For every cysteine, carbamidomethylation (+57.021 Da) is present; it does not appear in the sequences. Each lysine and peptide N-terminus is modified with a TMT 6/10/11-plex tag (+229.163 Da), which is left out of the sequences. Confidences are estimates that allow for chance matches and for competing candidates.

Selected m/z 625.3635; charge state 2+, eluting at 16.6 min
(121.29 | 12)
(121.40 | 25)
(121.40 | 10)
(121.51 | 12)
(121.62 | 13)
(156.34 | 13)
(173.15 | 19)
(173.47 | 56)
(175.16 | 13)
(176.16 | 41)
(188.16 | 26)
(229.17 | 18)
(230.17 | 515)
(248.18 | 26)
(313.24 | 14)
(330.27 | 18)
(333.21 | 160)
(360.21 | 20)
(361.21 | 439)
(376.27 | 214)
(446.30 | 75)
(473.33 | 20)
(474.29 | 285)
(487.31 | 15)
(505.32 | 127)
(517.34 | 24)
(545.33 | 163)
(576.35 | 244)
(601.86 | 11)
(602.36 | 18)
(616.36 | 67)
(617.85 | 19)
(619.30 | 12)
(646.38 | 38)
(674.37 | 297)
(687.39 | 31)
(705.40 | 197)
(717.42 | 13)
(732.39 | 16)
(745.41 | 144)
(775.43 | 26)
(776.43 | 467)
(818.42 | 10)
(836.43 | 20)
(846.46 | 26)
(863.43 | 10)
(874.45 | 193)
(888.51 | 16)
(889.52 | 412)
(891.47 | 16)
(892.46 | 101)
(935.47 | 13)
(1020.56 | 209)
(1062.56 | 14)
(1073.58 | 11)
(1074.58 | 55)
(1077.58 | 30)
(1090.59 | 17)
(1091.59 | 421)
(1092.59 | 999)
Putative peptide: MIAEAEK
Estimated probability: 0.99
Alternative assignments: -
Elemental formula: C49[13C]8H98N10[15N]2O16S
Precursor error: -2.3 ppm
Intensity explained: 63%
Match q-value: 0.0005
Peak identities:
- 230.17: intact tag
- 333.21: a1
- 361.21: b1
- 376.27: y1
- 446.30: a2
- 474.29: b2
- 487.31: y2-H2O
- 505.32: y2
- 517.34: a3
- 545.33: b3
- 576.35: y3
- 616.36: precursor-H2O++
- 646.38: a4
- 674.37: b4
- 687.39: y4-H2O
- 705.40: y4
- 717.42: a5
- 745.41: b5
- 776.43: y5
- 846.46: a6
- 874.45: b6
- 889.52: y6

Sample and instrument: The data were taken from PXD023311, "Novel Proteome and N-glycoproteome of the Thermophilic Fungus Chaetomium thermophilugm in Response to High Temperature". Taxon: Thermochaetoides thermophila. Experimental condition: strain: CGMCC 3.17990; material: mycelium; medium: CCM medium; time: 3 days growth; temperature: 30, 50 and 55 °C mixed in one TMT set; fraction: 11. Digestion enzyme: trypsin. Note that the data were acquired on Q Exactive Plus with HCD fragmentation.